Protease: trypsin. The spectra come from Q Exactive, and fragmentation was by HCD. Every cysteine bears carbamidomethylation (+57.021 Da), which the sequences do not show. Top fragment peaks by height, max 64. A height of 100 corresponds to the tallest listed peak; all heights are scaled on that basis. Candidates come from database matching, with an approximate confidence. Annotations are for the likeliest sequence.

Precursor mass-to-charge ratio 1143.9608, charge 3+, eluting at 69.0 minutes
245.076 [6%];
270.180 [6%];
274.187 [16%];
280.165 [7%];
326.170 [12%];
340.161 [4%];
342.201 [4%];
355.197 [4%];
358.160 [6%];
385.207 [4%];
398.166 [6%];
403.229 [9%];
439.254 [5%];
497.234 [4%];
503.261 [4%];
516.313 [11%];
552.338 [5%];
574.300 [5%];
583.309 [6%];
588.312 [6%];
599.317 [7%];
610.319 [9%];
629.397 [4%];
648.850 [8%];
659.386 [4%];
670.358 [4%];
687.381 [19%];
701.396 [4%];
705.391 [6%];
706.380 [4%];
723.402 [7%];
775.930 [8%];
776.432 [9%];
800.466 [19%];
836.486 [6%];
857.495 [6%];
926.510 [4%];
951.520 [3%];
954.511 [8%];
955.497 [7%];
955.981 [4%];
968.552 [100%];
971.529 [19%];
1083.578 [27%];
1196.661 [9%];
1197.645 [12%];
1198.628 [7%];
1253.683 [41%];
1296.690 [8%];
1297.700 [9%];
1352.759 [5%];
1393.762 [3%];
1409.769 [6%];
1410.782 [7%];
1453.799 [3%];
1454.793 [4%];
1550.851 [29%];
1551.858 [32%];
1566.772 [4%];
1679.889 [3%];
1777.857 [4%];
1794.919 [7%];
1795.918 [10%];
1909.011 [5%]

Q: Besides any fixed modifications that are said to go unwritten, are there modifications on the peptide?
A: Nope.

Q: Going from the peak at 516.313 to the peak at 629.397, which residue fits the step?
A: The residue matching the gap of 113.084 is leucine or isoleucine (L/I), residue mass 113.084.

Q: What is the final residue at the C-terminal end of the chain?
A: Arginine, symbol R.

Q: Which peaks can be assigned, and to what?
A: 274.187 [y2] | 403.229 [y3] | 516.313 [y4] | 629.397 [y5] | 968.552 [y8] | 1083.578 [y9] | 1196.661 [y10] | 1253.683 [y11] | 1352.759 [y12] | 1453.799 [y13] | 1550.851 [y14] | 775.930 [y14++] | 1679.889 [y15] | 1794.919 [y16] | 954.511 [y17++] | 503.261 [b5] | 574.300 [b6] | 687.381 [b7] | 800.466 [b8] | 857.495 [b9] | 971.529 [b10] | 1296.690 [b13] | 1409.769 [b14] | 951.520 [y8-NH3] | 670.358 [b7-NH3] | 659.386 [a7] | 245.076 [internal DE] | 270.180 [internal VGL] | 326.170 [internal PEV] | 340.161 [internal PNQ] | 342.201 [internal EVL] | 355.197 [internal PTVG] | 358.160 [internal LDE] | 385.207 [internal VGLD] | 398.166 [internal GNPE] | 439.254 [internal PEVL] | 552.338 [internal PEVLI] | 583.309 [internal PTVGLD] | 776.432 [y14++ iso1] | 1297.700 [b13 iso1] | 1410.782 [b14 iso1] | 1454.793 [y13 iso1] | 1551.858 [y14 iso1] | 1795.918 [y16 iso1]

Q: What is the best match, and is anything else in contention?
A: VGFAQALIGNPEVLILDEPTVGLDPNQILEVR
Match confidence: 0.99
Not ruled out: none

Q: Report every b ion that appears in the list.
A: b5, b6, b7, b8, b9, b10, b13 and b14.

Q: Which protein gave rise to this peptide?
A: ABC transporter related protein (Cthe_2706, A3DIX6, Acetivibrio thermocellus), residues 141 to 172.

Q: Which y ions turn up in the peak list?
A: y2, y3, y4, y5, y8, y9, y10, y11, y12, y13, y14, y15, y16 and y17.

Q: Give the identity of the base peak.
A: The m/z 968.552 peak is y8, meaning the last 8 residues (PNQILEVR), charge 1+.